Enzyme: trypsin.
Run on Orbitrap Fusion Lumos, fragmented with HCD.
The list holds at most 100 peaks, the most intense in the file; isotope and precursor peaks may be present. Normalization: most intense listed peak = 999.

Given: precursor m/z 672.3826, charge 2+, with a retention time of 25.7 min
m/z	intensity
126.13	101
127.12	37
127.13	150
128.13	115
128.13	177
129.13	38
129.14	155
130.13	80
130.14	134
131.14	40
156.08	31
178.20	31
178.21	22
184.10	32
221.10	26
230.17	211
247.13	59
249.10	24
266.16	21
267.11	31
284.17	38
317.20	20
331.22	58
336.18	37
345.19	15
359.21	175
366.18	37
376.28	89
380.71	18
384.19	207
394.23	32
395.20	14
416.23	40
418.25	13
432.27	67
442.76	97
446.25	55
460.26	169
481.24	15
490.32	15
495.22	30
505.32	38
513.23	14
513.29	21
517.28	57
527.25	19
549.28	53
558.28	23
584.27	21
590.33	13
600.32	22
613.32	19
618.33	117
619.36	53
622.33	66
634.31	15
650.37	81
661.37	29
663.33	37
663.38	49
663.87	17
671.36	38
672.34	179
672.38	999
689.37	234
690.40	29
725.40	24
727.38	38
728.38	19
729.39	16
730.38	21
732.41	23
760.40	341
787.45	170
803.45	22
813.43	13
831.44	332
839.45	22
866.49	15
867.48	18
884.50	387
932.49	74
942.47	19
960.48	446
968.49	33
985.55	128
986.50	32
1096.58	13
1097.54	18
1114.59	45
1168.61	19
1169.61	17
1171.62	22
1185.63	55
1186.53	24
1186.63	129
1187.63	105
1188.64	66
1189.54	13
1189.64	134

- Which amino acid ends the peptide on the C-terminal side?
  Lysine, written K.

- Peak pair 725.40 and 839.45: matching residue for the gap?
  The step is 114.05; asparagine (N) has residue mass 114.04 and matches it.

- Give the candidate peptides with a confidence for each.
  (tmt)-ETPPANEK(tmt)
Reliability: 99%

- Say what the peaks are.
  672.38: precursor 2+
884.50: y6
230.17: intact tag
128.13: tag reporter
359.21: b1
787.45: y5
460.26: b2
129.14: tag reporter
127.13: tag reporter
130.14: tag reporter
985.55: y7
128.13: tag reporter
126.13: tag reporter
442.76: y6 2+
376.28: y1
130.13: tag reporter
432.27: a2
331.22: a1
619.36: y3
663.38: precursor-H2O 2+
131.14: tag reporter
129.13: tag reporter
505.32: y2
127.12: tag reporter
968.49: b7
394.23: y5 2+
690.40: y4
725.40: b5
839.45: b6
867.48: y6-NH3
866.49: y6-H2O

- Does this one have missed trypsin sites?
  None were missed.